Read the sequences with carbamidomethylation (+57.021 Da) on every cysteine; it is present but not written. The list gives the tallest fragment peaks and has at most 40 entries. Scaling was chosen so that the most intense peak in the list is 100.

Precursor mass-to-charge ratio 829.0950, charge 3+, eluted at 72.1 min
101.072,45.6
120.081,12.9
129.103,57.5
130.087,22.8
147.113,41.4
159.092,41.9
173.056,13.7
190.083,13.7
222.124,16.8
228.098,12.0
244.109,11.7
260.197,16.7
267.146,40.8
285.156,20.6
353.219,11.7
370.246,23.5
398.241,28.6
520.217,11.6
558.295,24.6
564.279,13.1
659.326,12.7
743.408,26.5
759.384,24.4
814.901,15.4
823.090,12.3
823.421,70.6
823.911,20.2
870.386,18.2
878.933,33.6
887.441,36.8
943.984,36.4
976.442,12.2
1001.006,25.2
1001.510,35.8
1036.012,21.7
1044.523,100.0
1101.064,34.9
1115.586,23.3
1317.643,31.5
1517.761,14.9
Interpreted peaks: 101.07 imm(Q), 129.10 a1, 130.09 y1-17, 147.11 y1, 260.20 y2, 267.15 b2-18, 285.16 b2, 370.25 a3, 398.24 b3, 558.30 y10^2, 659.33 y12^2, 759.38 y14^2, 814.90 y15-17^2, 823.09 precursor-18^3, 878.93 y16-17^2, 887.44 y16^2, 943.98 y17^2, 1001.01 y18^2, 1001.51 y18^2 isotope, 1036.01 y19-17^2, 1101.06 y20^2, 1115.59 y10, 1317.64 y12, 1517.76 y14
Rank 1: K[Formyl]QISNLQQSISDAEQRGENALK - more likely than not, 75%; [Formyl]-KQISNLQQSISDAEQRGENALK - less likely, 15%
Same sequence; the site is what is uncertain.
From protein: Keratin, type II cytoskeletal 1 (KRT1, P04264) | Protein positions: 417-438 | Taxon: Homo sapiens

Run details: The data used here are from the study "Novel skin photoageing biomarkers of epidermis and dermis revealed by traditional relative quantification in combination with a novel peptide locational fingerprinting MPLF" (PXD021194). Sample origin: Homo sapiens. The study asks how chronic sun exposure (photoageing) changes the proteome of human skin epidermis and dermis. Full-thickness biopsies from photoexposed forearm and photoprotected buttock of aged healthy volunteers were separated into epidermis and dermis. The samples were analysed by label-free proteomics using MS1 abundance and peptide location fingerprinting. Recorded for this sample: material: skin epidermis. The enzyme used for digestion was trypsin. Precursors were fragmented using HCD; instrument: Q Exactive.